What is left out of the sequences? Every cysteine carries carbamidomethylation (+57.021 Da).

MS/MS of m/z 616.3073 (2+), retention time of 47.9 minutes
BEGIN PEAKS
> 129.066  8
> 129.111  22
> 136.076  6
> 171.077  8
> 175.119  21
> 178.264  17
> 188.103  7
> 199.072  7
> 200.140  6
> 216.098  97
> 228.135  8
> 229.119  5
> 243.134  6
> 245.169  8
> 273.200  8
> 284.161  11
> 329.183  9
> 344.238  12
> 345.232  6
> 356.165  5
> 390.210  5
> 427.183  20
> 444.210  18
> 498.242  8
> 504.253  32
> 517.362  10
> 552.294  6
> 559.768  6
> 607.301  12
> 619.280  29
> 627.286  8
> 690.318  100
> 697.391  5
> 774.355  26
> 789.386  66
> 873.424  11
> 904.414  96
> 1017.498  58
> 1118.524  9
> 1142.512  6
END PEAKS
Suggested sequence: IGSTVFEHGER
How sure: 0.90
Modified residues: none
Elemental formula: C53H82N16O18
Theoretical neutral mass: 1230.5993 Da
Error: +0.6 ppm
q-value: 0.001
Measured neutral mass: 1230.600 Da
Labelled peaks:
175.119: y1+
498.242: y4+
627.286: y5+
774.355: y6+
873.424: y7+
1118.524: y10+
559.768: y10++
607.301: precursor-H2O++

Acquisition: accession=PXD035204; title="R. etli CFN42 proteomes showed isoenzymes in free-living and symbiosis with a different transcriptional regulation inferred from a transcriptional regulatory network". Sample organism: Rhizobium etli CFN 42. The peptides come from proteins digested with trypsin. Instrument: LTQ, HCD.